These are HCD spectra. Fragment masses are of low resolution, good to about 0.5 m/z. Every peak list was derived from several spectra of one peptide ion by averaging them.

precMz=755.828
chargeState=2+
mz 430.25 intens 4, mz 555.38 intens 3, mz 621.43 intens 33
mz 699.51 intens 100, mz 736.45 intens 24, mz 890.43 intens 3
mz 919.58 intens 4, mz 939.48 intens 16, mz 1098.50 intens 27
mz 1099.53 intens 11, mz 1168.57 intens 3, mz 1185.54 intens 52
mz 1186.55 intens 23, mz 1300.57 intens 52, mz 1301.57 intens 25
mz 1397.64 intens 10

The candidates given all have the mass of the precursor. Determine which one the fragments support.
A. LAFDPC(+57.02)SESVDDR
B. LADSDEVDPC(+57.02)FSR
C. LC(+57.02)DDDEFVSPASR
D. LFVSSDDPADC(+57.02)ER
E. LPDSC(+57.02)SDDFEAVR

E, which is LPDSC(+57.02)SDDFEAVR.

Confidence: 0.99
Assigned peaks: y5 = 621.43 | y6 = 736.45 | y9 = 1098.50 | y10 = 1185.54 | y11 = 1300.57 | y12 = 1397.64 | y12 2+ = 699.51 | b8 = 890.43 | y10-NH3 = 1168.57 | b5-H2O = 555.38 | y9 isotope = 1099.53 | y10 isotope = 1186.55 | y11 isotope = 1301.57